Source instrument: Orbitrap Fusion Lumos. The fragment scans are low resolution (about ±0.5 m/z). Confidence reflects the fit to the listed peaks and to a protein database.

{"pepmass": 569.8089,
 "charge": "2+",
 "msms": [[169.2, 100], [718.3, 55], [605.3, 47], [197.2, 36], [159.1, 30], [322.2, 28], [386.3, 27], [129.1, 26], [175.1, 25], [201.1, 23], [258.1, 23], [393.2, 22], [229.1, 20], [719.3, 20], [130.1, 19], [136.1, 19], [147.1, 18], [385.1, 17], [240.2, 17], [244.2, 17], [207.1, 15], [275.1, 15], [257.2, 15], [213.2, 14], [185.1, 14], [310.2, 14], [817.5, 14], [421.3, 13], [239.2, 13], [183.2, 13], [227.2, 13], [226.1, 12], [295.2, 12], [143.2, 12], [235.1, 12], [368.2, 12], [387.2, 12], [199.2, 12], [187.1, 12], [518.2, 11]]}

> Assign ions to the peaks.
mz,ion
147.1,y1
197.2,a2
207.1,b2-H2O
257.2,y2-H2O
258.1,y2-NH3
275.1,y2
322.2,b3
385.1,y3-H2O
393.2,a4
421.3,b4
518.2,y4
605.3,y5
718.3,y6
719.3,y6 M+1
817.5,y7

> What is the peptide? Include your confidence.
(pyro)-QLPVLSDQQK
Chance of being right: 0.99

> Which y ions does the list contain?
y1, y2, y4, y5, y6 and y7.

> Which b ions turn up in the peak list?
b3 and b4.

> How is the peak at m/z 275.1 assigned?
The peak at m/z 275.1 is y2: the last 2 residues (QK), charge 1+.